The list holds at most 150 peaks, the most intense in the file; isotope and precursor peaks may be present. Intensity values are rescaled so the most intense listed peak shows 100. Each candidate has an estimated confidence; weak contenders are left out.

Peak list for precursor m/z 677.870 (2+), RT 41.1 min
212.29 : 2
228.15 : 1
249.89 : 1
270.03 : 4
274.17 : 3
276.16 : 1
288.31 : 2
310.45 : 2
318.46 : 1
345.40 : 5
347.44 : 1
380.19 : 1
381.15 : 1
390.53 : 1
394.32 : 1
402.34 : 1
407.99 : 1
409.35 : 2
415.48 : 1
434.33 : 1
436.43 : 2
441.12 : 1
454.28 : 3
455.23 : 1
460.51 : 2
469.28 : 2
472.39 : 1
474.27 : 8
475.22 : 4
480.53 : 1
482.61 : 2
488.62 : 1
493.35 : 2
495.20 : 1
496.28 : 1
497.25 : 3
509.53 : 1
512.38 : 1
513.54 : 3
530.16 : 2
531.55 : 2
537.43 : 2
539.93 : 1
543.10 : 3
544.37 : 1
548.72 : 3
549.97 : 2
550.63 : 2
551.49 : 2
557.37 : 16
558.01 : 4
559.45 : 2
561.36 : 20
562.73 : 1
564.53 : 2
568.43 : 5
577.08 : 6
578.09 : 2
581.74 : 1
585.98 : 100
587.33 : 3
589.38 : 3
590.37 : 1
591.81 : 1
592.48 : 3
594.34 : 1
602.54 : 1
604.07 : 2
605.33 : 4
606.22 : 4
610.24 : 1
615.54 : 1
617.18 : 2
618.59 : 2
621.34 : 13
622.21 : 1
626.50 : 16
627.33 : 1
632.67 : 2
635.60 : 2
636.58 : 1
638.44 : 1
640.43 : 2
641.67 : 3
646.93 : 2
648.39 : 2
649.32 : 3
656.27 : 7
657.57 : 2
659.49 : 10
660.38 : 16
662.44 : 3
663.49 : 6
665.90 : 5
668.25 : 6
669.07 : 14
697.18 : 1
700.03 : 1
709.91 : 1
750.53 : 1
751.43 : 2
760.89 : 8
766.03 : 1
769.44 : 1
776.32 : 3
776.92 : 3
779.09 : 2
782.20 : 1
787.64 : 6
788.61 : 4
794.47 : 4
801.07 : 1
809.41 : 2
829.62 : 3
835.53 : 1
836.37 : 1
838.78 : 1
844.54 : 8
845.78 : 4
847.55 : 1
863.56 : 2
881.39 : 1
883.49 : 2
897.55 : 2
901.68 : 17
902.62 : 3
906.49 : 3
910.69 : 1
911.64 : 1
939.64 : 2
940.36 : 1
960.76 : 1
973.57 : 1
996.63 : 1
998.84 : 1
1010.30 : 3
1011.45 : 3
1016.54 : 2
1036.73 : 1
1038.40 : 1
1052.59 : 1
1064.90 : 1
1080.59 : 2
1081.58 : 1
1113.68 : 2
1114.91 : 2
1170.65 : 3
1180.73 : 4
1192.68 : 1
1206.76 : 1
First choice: LAGPDGGLLSEAVR (near certain, 99%)
Elemental formula: C58H99N17O20
Monoisotopic mass: 1353.7252 Da
Cleavages seen: 10 of 13
Precursor neutral mass: 1353.725 Da
Order not fixed by the main ion series: P4-D5, A12-V13
Peak annotations: 345.40 = y(3), 436.43 = b(5)-H2O, 454.28 = b(5), 474.27 = y(4), 493.35 = b(6)-H2O, 557.37 = y(11)^2, 561.36 = y(5), 568.43 = b(7), 585.98 = y(12)^2, 621.34 = y(13)^2, 657.57 = y(6)-NH3, 663.49 = b(8)-H2O, 669.07 = parent-H2O^2, 787.64 = y(7), 788.61 = y(7) M+1, 844.54 = y(8), 901.68 = y(9), 902.62 = y(9) M+1, 1113.68 = y(11), 1180.73 = b(13)

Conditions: Organism: Verticillium longisporum. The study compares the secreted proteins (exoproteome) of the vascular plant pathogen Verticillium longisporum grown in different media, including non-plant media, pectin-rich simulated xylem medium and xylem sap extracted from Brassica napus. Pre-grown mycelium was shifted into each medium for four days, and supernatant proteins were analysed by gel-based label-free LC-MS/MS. Conditions of this sample: strain: Vl43; material: culture supernatant (exoproteome); medium: simulated xylem medium; time: 4 days in test medium after 4 days pre-culture. Protein cleavage by trypsin. Note that the data were acquired on LTQ Orbitrap Velos with CID fragmentation. Low-resolution MS/MS; allow 0.5 m/z on fragment masses.